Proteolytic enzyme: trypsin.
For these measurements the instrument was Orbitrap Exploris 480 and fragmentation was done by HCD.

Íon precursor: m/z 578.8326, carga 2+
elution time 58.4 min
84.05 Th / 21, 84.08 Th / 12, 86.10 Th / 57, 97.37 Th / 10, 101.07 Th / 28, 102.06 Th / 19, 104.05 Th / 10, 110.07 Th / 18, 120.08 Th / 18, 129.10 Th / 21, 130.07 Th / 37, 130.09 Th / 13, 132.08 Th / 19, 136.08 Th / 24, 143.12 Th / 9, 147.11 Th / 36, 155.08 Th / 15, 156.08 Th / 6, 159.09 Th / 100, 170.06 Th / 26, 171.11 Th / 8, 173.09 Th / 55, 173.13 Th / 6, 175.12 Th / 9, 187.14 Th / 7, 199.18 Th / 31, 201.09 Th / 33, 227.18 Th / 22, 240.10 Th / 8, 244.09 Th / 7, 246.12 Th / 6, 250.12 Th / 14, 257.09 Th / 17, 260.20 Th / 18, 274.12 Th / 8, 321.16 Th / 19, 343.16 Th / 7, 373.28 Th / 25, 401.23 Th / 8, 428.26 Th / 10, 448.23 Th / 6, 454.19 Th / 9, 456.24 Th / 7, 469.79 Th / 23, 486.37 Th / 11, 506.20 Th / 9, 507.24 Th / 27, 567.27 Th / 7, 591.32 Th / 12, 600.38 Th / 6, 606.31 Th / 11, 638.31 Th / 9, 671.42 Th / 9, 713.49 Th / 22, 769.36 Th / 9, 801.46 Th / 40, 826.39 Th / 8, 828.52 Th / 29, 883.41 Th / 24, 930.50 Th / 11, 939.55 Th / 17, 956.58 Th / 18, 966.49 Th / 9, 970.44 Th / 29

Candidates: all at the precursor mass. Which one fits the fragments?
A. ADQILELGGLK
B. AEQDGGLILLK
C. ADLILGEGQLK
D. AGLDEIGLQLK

B, sequence AEQDGGLILLK. Matched b and y ions: 2 for A, 8 for B, 2 for C and 2 for D.

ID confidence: 0.99
Fragment annotation: 84.05 [immonium E-H2O]; 84.08 [immonium K-NH3]; 86.10 [immonium L/I]; 101.07 [immonium Q]; 102.06 [immonium E]; 129.10 [y1-H2O]; 130.09 [y1-NH3]; 147.11 [y1]; 173.09 [a2]; 201.09 [b2]; 260.20 [y2]; 343.16 [DGGL internal]; 373.28 [y3]; 469.79 [y9-H2O++]; 486.37 [y4]; 713.49 [y7]; 828.52 [y8]; 939.55 [y9-NH3]; 956.58 [y9]